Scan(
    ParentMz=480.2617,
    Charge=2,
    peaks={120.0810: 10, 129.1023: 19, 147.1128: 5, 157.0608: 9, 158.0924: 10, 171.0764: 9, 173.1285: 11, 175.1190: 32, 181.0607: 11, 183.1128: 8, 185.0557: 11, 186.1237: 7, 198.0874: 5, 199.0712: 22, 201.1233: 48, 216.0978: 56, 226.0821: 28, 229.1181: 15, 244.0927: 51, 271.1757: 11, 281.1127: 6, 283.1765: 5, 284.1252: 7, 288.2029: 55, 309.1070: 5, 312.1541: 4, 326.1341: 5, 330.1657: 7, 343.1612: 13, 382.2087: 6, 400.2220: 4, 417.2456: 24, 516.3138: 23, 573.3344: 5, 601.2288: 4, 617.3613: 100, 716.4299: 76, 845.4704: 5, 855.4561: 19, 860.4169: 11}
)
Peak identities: 175.1190 y1 +R; 288.2029 y2 +L; 417.2456 y3 +E; 516.3138 y4 +V; 617.3613 y5 +T; 716.4299 y6 +V; 845.4704 y7 +E; 244.0927 b2 +NE; 343.1612 b3 +V; 158.0924 y1-NH3; 271.1757 y2-NH3; 400.2220 y3-NH3; 226.0821 b2-H2O; 326.1341 b3-NH3; 216.0978 a2; 173.1285 int(VT-CO); 183.1128 int(VT-H2O); 201.1233 int(VT); 229.1181 int(EV); 312.1541 int(EVT-H2O); 330.1657 int(EVT)
Suggested sequence: NEVTVELR [99%]
PTMs: none
Explained intensity: 77%
Bonds covered: 7 of 7
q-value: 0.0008
Precursor neutral mass: 958.509 Da
Order not fixed by the main ion series: none

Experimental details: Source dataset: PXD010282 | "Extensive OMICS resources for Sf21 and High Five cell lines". Organisms in this study: Spodoptera frugiperda and Trichoplusia ni. Recorded for this sample: strain: Sf21; material: cells; extract: tryptic peptides, high pH reversed-phase prefractionated; method: MaxQuant Andromeda peak list, HCD FTMS. The peptides come from proteins digested with trypsin. The peak lists were processed by MaxQuant, which moves fragments of known charge to their 1+ m/z.